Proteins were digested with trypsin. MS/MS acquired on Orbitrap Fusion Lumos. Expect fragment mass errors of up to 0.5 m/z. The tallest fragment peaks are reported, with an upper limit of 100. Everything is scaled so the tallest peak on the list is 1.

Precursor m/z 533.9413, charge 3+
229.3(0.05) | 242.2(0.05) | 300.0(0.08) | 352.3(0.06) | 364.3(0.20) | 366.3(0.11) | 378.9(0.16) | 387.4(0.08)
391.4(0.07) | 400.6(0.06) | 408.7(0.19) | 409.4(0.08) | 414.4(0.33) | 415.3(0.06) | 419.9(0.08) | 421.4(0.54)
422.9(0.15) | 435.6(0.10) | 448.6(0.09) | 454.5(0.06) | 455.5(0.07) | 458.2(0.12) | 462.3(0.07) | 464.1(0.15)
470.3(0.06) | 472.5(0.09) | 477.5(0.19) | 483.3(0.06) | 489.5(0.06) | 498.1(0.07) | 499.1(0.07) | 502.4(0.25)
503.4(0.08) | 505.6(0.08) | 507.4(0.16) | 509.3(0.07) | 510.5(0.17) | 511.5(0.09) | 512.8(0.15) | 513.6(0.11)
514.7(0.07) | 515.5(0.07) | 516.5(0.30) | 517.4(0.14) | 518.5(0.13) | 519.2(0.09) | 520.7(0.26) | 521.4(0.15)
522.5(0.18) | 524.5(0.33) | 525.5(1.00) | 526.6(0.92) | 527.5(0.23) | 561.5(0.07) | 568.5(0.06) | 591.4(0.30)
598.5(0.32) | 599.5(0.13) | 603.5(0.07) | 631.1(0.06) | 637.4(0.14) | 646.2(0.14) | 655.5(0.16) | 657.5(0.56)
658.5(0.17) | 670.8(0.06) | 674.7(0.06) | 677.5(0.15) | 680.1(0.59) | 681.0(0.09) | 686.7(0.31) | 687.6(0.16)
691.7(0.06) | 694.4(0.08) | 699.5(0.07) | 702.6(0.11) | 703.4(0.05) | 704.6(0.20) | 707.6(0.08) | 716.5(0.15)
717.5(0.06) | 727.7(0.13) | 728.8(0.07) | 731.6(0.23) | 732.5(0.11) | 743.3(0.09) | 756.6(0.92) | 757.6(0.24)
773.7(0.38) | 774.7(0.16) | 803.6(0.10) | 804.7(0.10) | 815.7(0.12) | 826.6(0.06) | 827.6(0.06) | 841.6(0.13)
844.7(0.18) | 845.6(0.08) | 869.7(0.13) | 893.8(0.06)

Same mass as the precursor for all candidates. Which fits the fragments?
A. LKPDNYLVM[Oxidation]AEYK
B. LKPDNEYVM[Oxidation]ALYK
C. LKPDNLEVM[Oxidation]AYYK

Option A.

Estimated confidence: 0.99
Ion assignments: 510.5 is y4, 657.5 is y5, 756.6 is y6, 378.9 is y6++, 435.6 is y7++, 680.1 is y11++, 454.5 is b4, 568.5 is b5, 731.6 is b6, 366.3 is b6++, 844.7 is b7, 422.9 is b7++, 472.5 is b8++, 646.2 is b11++, 727.7 is b12++, 421.4 is y3-H2O, 826.6 is b7-H2O, 658.5 is y5 iso1, 732.5 is b6 iso1, 757.6 is y6 iso1, 845.6 is b7 iso1